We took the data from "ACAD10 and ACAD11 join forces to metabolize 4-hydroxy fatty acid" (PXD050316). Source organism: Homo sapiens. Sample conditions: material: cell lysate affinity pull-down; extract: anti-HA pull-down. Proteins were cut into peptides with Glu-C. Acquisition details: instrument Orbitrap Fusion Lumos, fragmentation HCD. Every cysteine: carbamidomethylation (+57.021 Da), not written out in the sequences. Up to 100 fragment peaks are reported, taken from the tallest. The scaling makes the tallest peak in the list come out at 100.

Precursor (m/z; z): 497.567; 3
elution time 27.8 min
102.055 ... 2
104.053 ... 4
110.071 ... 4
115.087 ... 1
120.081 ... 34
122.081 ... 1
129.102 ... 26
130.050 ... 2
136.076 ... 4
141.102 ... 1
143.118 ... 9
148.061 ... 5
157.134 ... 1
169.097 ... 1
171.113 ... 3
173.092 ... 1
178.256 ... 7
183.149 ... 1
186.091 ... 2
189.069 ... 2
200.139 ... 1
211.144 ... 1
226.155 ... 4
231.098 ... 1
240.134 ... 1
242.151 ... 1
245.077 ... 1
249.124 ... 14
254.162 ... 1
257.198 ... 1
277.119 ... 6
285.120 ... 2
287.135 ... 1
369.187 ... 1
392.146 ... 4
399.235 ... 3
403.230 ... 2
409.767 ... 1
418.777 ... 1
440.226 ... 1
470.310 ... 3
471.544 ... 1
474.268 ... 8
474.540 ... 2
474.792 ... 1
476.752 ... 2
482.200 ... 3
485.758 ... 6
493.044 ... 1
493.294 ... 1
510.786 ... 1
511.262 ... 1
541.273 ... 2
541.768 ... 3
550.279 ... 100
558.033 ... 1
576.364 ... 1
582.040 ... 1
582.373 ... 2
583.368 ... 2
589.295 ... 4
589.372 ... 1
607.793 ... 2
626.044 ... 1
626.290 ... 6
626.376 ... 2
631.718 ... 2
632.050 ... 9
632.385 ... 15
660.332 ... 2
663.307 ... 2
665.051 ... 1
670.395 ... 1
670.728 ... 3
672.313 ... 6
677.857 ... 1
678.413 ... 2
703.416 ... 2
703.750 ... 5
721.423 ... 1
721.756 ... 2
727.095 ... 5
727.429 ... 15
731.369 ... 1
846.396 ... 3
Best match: FEDPRDAADAVRE, 99%
Intensity explained: 54%; Bond coverage: 9 of 12; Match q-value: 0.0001; Source protein: Serine/arginine-rich splicing factor 3 (SRSF3, P84103); Residues: 53-65; Organism: Homo sapiens; Neutral mass: 1489.679 Da; Order taken from the database: F1-E2, P4-R5, V11-R12
Peak labels:
- y1+, 148.061
- y3+, 403.230
- y4+, 474.268
- y5+, 589.295
- y6+, 660.332
- y7+, 731.369
- y8+, 846.396
- y10++, 550.279
- y11++, 607.793
- b2+, 277.119
- b3+, 392.146
- y1-H2O+, 130.050
- y2-NH3+, 287.135
- y10-H2O++, 541.273
- y10-NH3++, 541.768
- a2+, 249.124
- internal AV-CO, 143.118
- internal AV, 171.113
- internal ED, 245.077
- internal PR, 254.162
- internal DPR, 369.187
- internal PRDA, 440.226
- internal PRDAA, 511.262
- internal PRDAAD, 626.290
- imm E, 102.055
- imm F, 120.081